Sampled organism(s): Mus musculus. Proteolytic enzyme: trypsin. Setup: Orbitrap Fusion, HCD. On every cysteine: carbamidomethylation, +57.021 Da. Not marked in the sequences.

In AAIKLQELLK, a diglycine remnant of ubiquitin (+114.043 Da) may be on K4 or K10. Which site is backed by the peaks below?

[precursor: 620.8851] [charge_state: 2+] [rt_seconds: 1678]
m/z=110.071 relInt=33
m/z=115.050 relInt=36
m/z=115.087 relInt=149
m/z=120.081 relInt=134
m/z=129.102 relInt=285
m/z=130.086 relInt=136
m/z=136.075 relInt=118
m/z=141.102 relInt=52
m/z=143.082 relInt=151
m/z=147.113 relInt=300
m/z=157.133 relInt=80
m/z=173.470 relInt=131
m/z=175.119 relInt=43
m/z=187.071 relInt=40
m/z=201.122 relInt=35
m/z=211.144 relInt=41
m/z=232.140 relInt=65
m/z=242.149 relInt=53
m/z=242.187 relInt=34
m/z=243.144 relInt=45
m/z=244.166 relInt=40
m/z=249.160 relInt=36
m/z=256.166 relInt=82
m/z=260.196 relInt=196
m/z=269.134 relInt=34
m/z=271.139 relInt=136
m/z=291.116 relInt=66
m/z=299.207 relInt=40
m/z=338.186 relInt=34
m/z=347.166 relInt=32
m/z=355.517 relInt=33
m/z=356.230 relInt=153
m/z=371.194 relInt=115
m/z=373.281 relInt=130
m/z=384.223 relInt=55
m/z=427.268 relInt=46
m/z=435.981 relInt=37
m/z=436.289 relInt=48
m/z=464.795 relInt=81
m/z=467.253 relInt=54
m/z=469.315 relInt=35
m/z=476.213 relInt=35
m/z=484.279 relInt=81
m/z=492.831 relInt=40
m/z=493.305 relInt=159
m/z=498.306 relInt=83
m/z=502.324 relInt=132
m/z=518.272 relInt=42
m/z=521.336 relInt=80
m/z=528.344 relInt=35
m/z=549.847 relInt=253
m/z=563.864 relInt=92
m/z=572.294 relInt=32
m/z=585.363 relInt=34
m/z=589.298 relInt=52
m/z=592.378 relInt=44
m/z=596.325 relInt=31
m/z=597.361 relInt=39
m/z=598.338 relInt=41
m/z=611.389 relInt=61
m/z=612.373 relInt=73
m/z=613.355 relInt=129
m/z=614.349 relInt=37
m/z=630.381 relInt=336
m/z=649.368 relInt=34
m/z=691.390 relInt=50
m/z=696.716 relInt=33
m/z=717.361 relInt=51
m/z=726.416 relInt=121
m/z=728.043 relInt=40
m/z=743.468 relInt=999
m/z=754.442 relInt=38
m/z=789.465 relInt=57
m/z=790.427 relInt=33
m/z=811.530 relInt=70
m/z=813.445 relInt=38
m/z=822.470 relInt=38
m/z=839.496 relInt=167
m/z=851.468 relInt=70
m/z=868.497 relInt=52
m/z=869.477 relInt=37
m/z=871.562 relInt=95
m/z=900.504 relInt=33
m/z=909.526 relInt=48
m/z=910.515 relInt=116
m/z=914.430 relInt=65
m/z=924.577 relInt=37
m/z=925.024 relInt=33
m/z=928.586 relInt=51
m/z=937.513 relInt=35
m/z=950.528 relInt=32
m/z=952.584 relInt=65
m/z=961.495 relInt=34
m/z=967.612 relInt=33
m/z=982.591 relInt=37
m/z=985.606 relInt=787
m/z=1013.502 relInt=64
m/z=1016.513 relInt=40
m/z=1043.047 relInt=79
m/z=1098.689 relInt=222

A modification at K4 accounts for y1+ at 147.113, y5+ at 630.381 and y6+ at 743.468, whereas one at K10 does not. The site is K4, and the peptide is written AAIK(gg)LQELLK.

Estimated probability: 0.99
Peak identities:
m/z 115.087: a2+
m/z 129.102: y1-H2O+
m/z 130.086: y1-NH3+
m/z 143.082: b2+
m/z 147.113: y1+
m/z 242.149: LQ internal
m/z 242.187: y2-H2O+
m/z 256.166: b3+
m/z 260.196: y2+
m/z 356.230: IK(gg) internal
m/z 371.194: LQE internal
m/z 373.281: y3+
m/z 427.268: AIK(gg) internal
m/z 469.315: IK(gg)L internal
m/z 484.279: LQEL internal
m/z 493.305: y7++
m/z 498.306: b4+
m/z 502.324: y4+
m/z 549.847: y8++
m/z 585.363: y9++
m/z 611.389: b5+
m/z 612.373: prec-NH3++
m/z 613.355: y5-NH3+
m/z 630.381: y5+
m/z 743.468: y6+
m/z 851.468: b7-NH3+
m/z 868.497: b7+
m/z 985.606: y7+
m/z 1098.689: y8+